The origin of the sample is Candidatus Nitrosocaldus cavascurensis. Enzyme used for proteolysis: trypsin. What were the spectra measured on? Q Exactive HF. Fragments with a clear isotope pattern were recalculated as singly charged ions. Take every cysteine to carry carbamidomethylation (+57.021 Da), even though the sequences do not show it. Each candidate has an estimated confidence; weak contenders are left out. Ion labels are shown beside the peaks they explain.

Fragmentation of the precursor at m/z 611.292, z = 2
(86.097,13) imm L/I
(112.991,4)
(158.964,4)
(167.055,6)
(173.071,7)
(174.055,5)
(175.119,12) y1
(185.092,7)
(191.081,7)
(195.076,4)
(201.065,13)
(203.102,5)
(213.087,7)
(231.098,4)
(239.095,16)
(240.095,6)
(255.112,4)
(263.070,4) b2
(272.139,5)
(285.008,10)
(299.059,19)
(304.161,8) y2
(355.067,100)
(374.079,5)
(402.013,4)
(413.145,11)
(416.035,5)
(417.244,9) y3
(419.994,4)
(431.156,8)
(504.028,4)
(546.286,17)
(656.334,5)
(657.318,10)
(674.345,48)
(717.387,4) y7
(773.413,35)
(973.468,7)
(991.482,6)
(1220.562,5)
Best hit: DM(ox)LEAAASLER (90%)
Theoretical neutral mass: 1220.5707 Da
Explained intensity: 11%
Bond coverage: 5 of 10
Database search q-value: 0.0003
Source protein: Copper-exporting P-type ATPase (copA, A0A2K5ANR8)
Residues: 540-550
Neutral mass: 1220.569 Da